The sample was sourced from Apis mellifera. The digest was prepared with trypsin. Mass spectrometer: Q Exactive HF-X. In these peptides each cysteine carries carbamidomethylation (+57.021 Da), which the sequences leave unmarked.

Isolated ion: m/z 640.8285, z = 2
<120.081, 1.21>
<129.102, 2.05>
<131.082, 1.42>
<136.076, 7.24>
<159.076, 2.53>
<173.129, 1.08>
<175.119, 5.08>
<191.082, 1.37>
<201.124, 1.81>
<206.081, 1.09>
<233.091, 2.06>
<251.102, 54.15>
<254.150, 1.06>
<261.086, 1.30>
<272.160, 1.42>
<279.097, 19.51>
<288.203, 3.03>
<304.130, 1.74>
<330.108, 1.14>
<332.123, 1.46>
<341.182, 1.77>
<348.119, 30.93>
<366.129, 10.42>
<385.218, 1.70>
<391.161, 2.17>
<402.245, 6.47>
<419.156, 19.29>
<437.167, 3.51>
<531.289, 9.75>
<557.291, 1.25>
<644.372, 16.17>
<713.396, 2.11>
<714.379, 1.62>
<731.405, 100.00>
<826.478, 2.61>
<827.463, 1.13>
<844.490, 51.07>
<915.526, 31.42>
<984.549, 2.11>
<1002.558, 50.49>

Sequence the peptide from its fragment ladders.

Precursor m/z 640.8285 at 2+ works out to 1279.642 Da neutral mass.

Start at 19.018 (water plus a proton) and follow the y series from the C-terminus:
y1 175.119: +156.101 = R
y2 288.203: +113.084 = L/I
y3 402.245: +114.042 = N
y4 531.289: +129.044 = E
y5 644.372: +113.083 = L/I
y6 731.405: +87.033 = S
y7 844.490: +113.085 = L/I
y8 915.526: +71.036 = A
y9 1002.558: +87.032 = S
MH+ minus the last y ion: 278.09 = perhaps D + Y, or F + M, or M + M(+15.99) (order unknown)

b ladder, read from the N-terminal end, beginning with a proton (1.007):
b2 279.097: +278.090 = perhaps D + Y, or F + M, or M + M(+15.99) (order unknown)
b3 366.129: +87.032 = S
b4 437.167: +71.038 = A

Reading, N- to C-terminus: <gap 278.090>SALSLENLR (unresolved stretches are given as masses). Leu and Ile weigh the same, so both are written L.

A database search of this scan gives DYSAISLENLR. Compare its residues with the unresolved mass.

278.090 = DY (calculated 278.090)
Total: 1279.641 Da calculated, 1279.642 Da from the precursor.

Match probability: 99%
Interpreted peaks: internal SA-CO = 131.082 | Imm-Y = 136.076 | internal SA = 159.076 | internal IS-CO = 173.129 | y1+ = 175.119 | internal IS = 201.124 | a2+ = 251.102 | internal SAI-H2O = 254.150 | b2-H2O+ = 261.086 | internal SAI = 272.160 | b2+ = 279.097 | y2+ = 288.203 | b3-H2O+ = 348.119 | b3+ = 366.129 | y3-NH3+ = 385.218 | y3+ = 402.245 | b4-H2O+ = 419.156 | b4+ = 437.167 | y4+ = 531.289 | y5+ = 644.372 | y6-H2O+ = 713.396 | y6-NH3+ = 714.379 | y6+ = 731.405 | y7-H2O+ = 826.478 | y7-NH3+ = 827.463 | y7+ = 844.490 | y8+ = 915.526 | y9-H2O+ = 984.549 | y9+ = 1002.558